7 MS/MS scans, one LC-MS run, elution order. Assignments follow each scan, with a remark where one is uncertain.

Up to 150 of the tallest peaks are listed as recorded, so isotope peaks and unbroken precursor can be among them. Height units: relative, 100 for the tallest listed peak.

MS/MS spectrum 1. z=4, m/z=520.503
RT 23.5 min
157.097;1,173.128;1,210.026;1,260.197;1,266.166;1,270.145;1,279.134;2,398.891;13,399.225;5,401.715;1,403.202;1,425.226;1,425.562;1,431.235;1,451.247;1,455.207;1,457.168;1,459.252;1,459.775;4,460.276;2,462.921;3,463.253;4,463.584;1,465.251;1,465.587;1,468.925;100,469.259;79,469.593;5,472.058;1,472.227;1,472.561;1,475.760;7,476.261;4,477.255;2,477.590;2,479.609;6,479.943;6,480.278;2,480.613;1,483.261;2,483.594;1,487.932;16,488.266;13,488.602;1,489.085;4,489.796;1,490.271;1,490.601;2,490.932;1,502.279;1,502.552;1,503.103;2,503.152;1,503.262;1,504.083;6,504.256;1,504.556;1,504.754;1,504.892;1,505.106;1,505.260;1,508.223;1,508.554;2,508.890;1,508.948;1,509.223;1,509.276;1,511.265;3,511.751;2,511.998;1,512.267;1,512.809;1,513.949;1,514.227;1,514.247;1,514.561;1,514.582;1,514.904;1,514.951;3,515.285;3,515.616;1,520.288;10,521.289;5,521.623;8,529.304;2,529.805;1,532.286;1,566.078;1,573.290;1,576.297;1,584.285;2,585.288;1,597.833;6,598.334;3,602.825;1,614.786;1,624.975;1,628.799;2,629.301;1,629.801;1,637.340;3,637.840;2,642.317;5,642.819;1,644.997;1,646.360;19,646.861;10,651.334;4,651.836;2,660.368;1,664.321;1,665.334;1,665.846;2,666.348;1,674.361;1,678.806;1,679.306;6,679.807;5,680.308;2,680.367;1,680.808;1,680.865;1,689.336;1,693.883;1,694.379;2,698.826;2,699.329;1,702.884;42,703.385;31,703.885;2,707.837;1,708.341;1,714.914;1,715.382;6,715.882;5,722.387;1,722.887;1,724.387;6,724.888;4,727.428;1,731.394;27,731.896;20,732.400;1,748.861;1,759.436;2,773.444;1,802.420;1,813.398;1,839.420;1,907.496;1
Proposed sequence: AGNHTLASASEKDNVVRM(+15.99)Y, 0.60 or none of these, 0.40
Explained peaks:
- 403.202: b9-H2O^2
- 472.227: y12^3
- 472.561: y12^3+i
- 511.751: y8-H2O^2
- 520.288: y4-CH4SO
- 521.289: y4-CH4SO+i
- 576.297: b6-H2O
- 584.285: y4
- 585.288: y4+i
- 628.799: y10^2
- 629.301: y10^2+i
- 629.801: y10^2+2i
- 637.340: a7
- 664.321: y11^2
- 665.334: b7
- 698.826: b14^2
- 699.329: b14^2+i
- 707.837: y12^2
- 708.341: y12^2+i

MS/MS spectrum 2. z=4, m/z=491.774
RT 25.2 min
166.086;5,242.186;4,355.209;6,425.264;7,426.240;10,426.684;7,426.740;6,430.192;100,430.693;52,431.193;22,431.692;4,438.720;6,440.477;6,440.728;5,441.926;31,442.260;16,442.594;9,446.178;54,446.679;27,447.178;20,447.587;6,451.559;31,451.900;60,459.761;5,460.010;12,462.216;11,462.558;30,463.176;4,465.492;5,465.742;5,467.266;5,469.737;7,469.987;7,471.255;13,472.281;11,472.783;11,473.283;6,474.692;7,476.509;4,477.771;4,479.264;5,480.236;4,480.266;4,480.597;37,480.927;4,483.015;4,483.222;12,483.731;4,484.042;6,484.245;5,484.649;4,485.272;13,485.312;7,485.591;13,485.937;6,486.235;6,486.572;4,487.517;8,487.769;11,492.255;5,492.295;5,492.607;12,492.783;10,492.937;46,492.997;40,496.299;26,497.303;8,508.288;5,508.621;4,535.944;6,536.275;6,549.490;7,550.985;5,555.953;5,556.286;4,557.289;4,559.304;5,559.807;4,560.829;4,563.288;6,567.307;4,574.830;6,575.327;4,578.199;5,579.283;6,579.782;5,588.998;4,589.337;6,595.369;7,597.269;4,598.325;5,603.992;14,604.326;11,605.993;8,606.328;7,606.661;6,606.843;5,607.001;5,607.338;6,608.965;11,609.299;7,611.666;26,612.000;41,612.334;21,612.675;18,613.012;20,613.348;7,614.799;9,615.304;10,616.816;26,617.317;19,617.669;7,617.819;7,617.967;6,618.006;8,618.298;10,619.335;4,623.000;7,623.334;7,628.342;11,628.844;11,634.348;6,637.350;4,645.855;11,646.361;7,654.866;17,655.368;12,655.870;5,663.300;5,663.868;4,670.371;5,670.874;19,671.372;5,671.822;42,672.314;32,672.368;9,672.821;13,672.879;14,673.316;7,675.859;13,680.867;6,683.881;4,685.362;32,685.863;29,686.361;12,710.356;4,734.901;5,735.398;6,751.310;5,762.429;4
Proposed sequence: GAANKGVVTRETANVARHL, 0.90
Explained peaks:
- 355.209: y6^2
- 425.264: y3
- 459.761: y17^4
- 487.517: precursor-NH3^4
- 487.769: precursor-NH3^4+i
- 496.299: y4
- 497.303: y4+i
- 508.288: y14^3
- 508.621: y14^3+i
- 550.985: y15^3
- 588.998: y16^3
- 589.337: y16^3+i
- 595.369: y5
- 598.325: b7
- 611.666: b18^3
- 612.000: b18^3+i
- 612.334: b18^3+2i
- 619.335: b13-H2O^2
- 628.342: b13^2
- 628.844: b13^2+i
- 634.348: y11^2
- 655.368: precursor^3
- 683.881: y12^2
- 685.362: b14^2
- 685.863: b14^2+i
- 686.361: b14^2+2i
- 734.901: b15^2
- 735.398: b15^2+i

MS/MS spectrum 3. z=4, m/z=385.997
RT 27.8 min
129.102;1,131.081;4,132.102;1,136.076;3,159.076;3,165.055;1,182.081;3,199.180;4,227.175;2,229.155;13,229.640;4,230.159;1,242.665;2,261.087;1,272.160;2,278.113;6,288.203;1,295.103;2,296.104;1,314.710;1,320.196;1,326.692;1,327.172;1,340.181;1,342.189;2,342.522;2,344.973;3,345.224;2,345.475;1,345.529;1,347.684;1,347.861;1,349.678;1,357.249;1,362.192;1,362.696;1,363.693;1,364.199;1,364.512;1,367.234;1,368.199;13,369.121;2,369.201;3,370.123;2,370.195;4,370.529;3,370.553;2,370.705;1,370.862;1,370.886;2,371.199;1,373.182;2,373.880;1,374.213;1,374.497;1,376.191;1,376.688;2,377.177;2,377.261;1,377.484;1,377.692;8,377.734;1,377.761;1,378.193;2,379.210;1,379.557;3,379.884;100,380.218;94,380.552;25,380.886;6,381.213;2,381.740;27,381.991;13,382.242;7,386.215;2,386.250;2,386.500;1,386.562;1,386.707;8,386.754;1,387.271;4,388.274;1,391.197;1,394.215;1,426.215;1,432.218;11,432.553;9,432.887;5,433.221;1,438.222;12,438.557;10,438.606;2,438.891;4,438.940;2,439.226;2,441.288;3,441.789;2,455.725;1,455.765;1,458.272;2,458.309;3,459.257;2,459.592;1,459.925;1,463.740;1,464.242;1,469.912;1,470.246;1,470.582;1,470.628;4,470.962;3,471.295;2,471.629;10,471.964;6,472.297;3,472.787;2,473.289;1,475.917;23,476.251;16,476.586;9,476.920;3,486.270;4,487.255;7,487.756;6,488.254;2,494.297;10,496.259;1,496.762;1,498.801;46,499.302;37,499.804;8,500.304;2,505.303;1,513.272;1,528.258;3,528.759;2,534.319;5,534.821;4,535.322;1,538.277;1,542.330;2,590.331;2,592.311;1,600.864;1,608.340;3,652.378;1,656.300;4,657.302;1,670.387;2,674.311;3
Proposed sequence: KVLAGKLKPNLGRF, 0.45 or none of these, 0.55
Explained peaks:
- 379.210: y3
- 381.740: precursor-NH3^4
- 381.991: precursor-NH3^4+i
- 382.242: precursor-NH3^4+2i
- 438.606: y12^3
- 438.940: y12^3+i
- 471.629: y13^3
- 471.964: y13^3+i
- 472.297: y13^3+2i
- 472.787: y8^2
- 473.289: y8^2+i
- 600.864: y11^2

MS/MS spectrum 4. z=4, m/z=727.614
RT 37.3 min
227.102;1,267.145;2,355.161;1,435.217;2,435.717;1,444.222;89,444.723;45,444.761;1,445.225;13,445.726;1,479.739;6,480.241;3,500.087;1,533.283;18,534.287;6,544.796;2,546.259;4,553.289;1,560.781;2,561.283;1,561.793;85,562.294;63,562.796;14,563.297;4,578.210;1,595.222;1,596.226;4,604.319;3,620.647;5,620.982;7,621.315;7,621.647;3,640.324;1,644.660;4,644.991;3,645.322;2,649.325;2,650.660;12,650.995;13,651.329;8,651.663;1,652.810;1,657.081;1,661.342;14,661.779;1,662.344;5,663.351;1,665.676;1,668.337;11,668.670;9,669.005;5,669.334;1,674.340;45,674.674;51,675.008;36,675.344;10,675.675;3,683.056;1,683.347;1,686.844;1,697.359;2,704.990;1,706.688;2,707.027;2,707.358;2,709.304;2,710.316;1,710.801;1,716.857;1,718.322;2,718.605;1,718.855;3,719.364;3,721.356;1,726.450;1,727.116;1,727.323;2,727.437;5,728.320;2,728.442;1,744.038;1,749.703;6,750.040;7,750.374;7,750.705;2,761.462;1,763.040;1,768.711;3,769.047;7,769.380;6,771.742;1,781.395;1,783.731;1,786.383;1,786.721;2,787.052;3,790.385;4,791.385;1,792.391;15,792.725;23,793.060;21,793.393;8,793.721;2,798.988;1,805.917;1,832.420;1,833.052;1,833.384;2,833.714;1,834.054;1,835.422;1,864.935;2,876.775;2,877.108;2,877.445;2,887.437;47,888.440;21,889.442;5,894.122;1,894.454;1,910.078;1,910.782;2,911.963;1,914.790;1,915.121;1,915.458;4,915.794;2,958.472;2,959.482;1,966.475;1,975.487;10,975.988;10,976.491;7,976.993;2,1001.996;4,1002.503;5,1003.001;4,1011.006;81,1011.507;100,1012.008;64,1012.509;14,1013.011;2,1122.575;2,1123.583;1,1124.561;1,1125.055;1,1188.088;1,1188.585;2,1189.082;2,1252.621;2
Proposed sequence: EVEAGPDGRSKAVNVTGPGGAAPEGAPRNF, 0.90
Explained peaks:
- 227.102: internal-PE
- 267.145: y4^2
- 355.161: internal-EAGP
- 435.217: y8-H2O^2
- 435.717: y8-H2O^2+i
- 444.222: y8^2
- 444.723: y8^2+i
- 445.225: y8^2+2i
- 445.726: y8^2+3i
- 479.739: y9^2
- 480.241: y9^2+i
- 533.283: y4
- 534.287: y4+i
- 604.319: y5
- 650.660: b21^3
- 650.995: b21^3+i
- 651.329: b21^3+2i
- 651.663: b21^3+3i
- 661.342: y6
- 662.344: y6+i
- 663.351: y6+2i
- 674.340: b22^3
- 674.674: b22^3+i
- 675.008: b22^3+2i
- 675.344: b22^3+3i
- 706.688: b23^3
- 707.027: b23^3+i
- 707.358: b23^3+2i
- 749.703: b24^3
- 750.040: b24^3+i
- 750.374: b24^3+2i
- 750.705: b24^3+3i
- 768.711: b25^3
- 769.047: b25^3+i
- 769.380: b25^3+2i
- 790.385: y7
- 791.385: y7+i
- 792.391: b26^3
- 792.725: b26^3+i
- 793.060: b26^3+2i
- 793.393: b26^3+3i
- 805.917: b16^2
- 876.775: b28^3
- 877.108: b28^3+i
- 877.445: b28^3+2i
- 887.437: y8
- 888.440: y8+i
- 889.442: y8+2i
- 914.790: b29^3
- 915.121: b29^3+i
- 915.458: b29^3+2i
- 915.794: b29^3+3i
- 958.472: y9
- 959.482: y9+i
- 966.475: b21-H2O^2
- 975.487: b21^2
- 975.988: b21^2+i
- 976.491: b21^2+2i
- 976.993: b21^2+3i
- 1001.996: b22-H2O^2
- 1002.503: b22-H2O^2+i
- 1003.001: b22-H2O^2+2i
- 1011.006: b22^2
- 1011.507: b22^2+i
- 1012.008: b22^2+2i
- 1012.509: b22^2+3i
- 1188.088: b26^2
- 1188.585: b26^2+i
- 1189.082: b26^2+2i

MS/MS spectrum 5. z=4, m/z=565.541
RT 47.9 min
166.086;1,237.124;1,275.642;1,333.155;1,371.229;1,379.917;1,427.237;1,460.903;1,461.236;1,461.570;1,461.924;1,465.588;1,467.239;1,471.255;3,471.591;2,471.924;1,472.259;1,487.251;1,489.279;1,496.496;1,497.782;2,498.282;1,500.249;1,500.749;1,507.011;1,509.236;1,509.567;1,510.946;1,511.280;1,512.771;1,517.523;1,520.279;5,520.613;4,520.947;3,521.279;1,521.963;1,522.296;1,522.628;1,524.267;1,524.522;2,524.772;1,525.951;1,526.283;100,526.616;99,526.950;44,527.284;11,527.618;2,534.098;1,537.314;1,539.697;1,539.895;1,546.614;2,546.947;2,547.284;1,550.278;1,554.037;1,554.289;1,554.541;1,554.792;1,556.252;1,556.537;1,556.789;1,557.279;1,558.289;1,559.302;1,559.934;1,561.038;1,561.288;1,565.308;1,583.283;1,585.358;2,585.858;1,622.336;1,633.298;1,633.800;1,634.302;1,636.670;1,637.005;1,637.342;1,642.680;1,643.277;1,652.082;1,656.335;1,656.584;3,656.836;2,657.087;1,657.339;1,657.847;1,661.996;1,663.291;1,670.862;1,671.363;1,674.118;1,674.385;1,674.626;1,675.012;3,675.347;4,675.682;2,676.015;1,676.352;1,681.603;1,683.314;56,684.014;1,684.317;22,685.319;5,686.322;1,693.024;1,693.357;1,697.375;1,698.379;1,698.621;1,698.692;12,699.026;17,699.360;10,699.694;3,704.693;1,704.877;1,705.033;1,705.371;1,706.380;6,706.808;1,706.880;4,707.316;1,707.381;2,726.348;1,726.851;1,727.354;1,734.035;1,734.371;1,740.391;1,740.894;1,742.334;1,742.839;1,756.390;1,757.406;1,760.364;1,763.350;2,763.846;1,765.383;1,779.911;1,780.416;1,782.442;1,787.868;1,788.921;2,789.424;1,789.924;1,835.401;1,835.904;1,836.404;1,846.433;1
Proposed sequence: RYFTDPAERESVKKSIDAF, 0.90
Explained peaks:
- 166.086: y1
- 237.124: y2
- 275.642: b4-H2O^2
- 333.155: b5-H2O^2
- 427.237: y11^3
- 467.239: b3
- 497.782: y9^2
- 498.282: y9^2+i
- 526.283: y14^3
- 526.616: y14^3+i
- 526.950: y14^3+2i
- 527.284: y14^3+3i
- 550.278: b4-H2O
- 561.038: precursor-H2O^4
- 561.288: precursor-NH3^4
- 583.283: internal-PAERE
- 633.298: b10^2
- 633.800: b10^2+i
- 634.302: b10^2+2i
- 636.670: b16^3
- 637.005: b16^3+i
- 637.342: b16^3+2i
- 675.012: b17^3
- 675.347: b17^3+i
- 675.682: b17^3+2i
- 676.015: b17^3+3i
- 683.314: b5
- 684.317: b5+i
- 685.319: b5+2i
- 686.322: b5+3i
- 698.692: b18^3
- 699.026: b18^3+i
- 699.360: b18^3+2i
- 699.694: b18^3+3i
- 704.877: y12^2
- 726.348: b12^2
- 726.851: b12^2+i
- 727.354: b12^2+2i
- 740.391: y13^2
- 740.894: y13^2+i
- 779.911: y14-H2O^2
- 780.416: y14-H2O^2+i
- 788.921: y14^2
- 789.424: y14^2+i
- 789.924: y14^2+2i
- 846.433: y15^2

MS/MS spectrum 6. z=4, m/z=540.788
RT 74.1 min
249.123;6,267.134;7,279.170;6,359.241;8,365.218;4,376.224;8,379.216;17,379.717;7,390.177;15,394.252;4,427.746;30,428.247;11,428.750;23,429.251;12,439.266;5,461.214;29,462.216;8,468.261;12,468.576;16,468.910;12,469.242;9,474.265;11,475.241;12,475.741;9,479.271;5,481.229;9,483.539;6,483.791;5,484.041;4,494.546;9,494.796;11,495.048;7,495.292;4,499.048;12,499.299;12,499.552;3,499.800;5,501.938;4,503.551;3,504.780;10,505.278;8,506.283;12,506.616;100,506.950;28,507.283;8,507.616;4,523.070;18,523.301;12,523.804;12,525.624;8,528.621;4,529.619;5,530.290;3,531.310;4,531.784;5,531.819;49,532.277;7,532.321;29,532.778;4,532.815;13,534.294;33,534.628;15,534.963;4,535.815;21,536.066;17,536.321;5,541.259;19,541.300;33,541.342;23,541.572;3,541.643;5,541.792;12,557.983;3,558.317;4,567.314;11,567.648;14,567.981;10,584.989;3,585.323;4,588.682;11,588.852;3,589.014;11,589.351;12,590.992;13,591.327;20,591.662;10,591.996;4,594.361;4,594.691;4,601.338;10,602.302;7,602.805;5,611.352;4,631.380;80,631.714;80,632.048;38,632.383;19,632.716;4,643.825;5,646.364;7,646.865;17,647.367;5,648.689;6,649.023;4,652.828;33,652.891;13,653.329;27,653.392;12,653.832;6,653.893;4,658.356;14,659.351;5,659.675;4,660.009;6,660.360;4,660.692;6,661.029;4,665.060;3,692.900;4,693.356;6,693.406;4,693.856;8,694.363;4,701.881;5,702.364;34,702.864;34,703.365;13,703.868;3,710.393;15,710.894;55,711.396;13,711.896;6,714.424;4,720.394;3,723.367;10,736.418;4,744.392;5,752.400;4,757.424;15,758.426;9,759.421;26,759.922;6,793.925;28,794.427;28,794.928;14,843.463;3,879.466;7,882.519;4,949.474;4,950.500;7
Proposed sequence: AFKPDVVVTEKGLSDLAAHY, 0.90
Explained peaks:
- 379.216: b7^2
- 379.717: b7^2+i
- 390.177: y3
- 428.247: internal-EKGL
- 461.214: y4
- 462.216: y4+i
- 468.576: y13^3
- 468.910: y13^3+i
- 469.242: y13^3+2i
- 479.271: b9^2
- 529.619: b15^3
- 567.314: b16^3
- 567.648: b16^3+i
- 567.981: b16^3+2i
- 590.992: b17^3
- 591.327: b17^3+i
- 591.662: b17^3+2i
- 591.996: b17^3+3i
- 602.302: y11^2
- 602.805: y11^2+i
- 643.825: y12-H2O^2
- 652.828: y12^2
- 653.329: y12^2+i
- 653.832: y12^2+2i
- 658.356: b6
- 692.900: b13^2
- 693.356: y13-H2O^2
- 693.406: b13^2+i
- 693.856: y13-NH3^2
- 694.363: y13-NH3^2+i
- 702.364: y13^2
- 702.864: y13^2+i
- 703.365: y13^2+2i
- 703.868: y13^2+3i
- 736.418: b14^2
- 757.424: b7
- 758.426: b7+i
- 793.925: b15^2
- 794.427: b15^2+i
- 794.928: b15^2+2i

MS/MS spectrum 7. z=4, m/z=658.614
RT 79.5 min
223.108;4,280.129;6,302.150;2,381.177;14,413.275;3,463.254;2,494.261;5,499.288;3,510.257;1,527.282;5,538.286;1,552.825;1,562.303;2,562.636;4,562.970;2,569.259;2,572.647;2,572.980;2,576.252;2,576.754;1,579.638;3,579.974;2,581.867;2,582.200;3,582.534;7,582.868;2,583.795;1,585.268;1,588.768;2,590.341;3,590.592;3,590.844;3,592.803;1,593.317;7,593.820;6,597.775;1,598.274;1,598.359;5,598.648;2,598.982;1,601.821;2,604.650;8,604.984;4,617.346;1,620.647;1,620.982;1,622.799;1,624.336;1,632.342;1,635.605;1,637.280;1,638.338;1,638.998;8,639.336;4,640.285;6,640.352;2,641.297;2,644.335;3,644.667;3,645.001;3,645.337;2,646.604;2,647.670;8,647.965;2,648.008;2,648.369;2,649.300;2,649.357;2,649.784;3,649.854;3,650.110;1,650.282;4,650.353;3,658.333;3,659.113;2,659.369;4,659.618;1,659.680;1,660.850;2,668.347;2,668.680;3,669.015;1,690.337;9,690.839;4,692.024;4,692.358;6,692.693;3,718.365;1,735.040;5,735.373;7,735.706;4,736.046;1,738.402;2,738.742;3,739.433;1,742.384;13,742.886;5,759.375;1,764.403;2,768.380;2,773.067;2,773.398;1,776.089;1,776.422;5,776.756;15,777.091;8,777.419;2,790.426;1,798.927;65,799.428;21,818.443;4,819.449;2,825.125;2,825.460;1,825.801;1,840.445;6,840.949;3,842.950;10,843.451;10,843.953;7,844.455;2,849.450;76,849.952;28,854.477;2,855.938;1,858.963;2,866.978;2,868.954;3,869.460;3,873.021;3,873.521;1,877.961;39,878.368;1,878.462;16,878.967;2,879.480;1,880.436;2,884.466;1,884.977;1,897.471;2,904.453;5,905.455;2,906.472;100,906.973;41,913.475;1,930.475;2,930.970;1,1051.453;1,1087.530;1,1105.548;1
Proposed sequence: SADERKLVEELKELQSKTKVGPF, 0.90
Explained peaks:
- 280.129: b5^2
- 302.150: y3-H2O
- 552.825: y10^2
- 590.341: y20^4
- 590.592: y20^4+i
- 590.844: y20^4+2i
- 617.346: y11^2
- 648.369: y6
- 738.402: b19^3
- 738.742: b19^3+i
- 764.403: b13^2
- 825.125: y21^3
- 825.460: y21^3+i
- 825.801: y21^3+2i
- 866.978: y15^2

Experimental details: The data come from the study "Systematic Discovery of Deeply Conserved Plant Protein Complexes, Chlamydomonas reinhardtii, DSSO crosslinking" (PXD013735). The sample analysed here came from Chlamydomonas reinhardtii. Co-fractionation and crosslinking mass spectrometry to discover conserved protein complexes in Chlamydomonas reinhardtii. A native cell extract was separated by size exclusion chromatography. Each fraction was crosslinked with DSSO and digested with trypsin or chymotrypsin, and each digest was run twice. The digestion used chymotrypsin. Instrument = Orbitrap Fusion Lumos; fragmentation = CID.